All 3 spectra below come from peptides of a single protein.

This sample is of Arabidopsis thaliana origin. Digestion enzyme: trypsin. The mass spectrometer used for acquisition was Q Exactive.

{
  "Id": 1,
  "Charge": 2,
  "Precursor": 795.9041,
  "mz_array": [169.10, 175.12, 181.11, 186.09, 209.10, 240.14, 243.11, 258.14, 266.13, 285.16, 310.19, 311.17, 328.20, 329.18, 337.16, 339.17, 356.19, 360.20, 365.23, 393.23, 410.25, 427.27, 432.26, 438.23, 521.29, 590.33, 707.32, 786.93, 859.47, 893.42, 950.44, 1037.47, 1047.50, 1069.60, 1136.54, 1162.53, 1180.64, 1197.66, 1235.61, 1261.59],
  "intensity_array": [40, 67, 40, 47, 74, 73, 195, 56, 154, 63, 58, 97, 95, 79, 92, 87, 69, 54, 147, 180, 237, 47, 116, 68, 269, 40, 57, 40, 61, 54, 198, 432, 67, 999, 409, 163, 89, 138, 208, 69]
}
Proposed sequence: ANGLVVSGSVC[Carbamidomethyl]DASVR (confidence 99%)
Peak labels:
  175.12 y1
  432.26 y4
  707.32 y6
  893.42 y8
  950.44 y9
  1037.47 y10
  1136.54 y11
  1235.61 y12
  186.09 b2
  243.11 b3
  356.19 b4
  339.17 b4-NH3
  438.23 b5-NH3
  328.20 a4
  240.14 int(ASV-H2O)
  258.14 int(ASV)
  285.16 int(NGL)

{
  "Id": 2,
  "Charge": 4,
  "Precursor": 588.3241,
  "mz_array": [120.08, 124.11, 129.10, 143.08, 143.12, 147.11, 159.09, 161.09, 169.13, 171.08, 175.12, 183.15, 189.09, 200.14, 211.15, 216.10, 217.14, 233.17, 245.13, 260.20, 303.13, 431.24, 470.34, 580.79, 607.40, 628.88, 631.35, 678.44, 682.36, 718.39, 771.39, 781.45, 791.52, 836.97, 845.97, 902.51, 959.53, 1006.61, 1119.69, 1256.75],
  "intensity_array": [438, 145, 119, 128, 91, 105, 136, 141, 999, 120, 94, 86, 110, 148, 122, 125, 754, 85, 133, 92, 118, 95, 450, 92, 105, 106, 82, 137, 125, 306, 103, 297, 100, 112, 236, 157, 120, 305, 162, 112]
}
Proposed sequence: IMSTNLESAFHLSQIAHPLLK (confidence 99%)
Peak labels:
  147.11 y1
  260.20 y2
  470.34 y4
  607.40 y5
  678.44 y6
  791.52 y7
  1006.61 y9
  1119.69 y10
  1256.75 y11
  628.88 y11++
  781.45 y14++
  845.97 y15++
  902.51 y16++
  959.53 y17++
  245.13 b2
  129.10 y1-H2O
  836.97 y15-H2O++
  771.39 b14-H2O++
  217.14 a2
  161.09 int(ST-CO)
  171.08 int(ST-H2O)
  183.15 int(PL-CO)
  189.09 int(ST)
  211.15 int(PL)
  216.10 int(TN)
  303.13 int(STN)
  120.08 F immonium

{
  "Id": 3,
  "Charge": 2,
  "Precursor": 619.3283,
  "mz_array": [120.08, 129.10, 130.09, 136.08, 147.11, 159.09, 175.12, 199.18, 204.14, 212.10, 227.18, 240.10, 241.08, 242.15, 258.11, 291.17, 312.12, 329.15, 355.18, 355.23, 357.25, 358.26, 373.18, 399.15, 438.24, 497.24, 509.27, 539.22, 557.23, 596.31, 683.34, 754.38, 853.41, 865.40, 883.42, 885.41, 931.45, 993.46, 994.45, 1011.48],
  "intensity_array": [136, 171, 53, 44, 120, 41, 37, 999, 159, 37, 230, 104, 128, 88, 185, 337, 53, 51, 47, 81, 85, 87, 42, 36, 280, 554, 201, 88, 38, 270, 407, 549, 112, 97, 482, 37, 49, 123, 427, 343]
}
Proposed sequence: LIQEASSAFSGK (confidence 99%)
Peak labels:
  147.11 y1
  204.14 y2
  291.17 y3
  438.24 y4
  509.27 y5
  596.31 y6
  683.34 y7
  754.38 y8
  883.42 y9
  1011.48 y10
  227.18 b2
  355.23 b3
  129.10 y1-H2O
  130.09 y1-NH3
  865.40 y9-H2O
  993.46 y10-H2O
  994.45 y10-NH3
  497.24 y10-H2O++
  199.18 a2
  240.10 int(QE-H2O)
  242.15 int(IQ)
  258.11 int(QE)
  329.15 int(QEA)
  120.08 F immonium

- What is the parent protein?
  Tropinone reductase homolog At5g06060 (At5g06060, Q9LHT0).

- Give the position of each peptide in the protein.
  ANGLVVSGSVCDASVR (57-72), LIQEASSAFSGK (78-89), IMSTNLESAFHLSQIAHPLLK (116-136).

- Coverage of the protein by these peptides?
  In residues: 49 of 264, or 19%.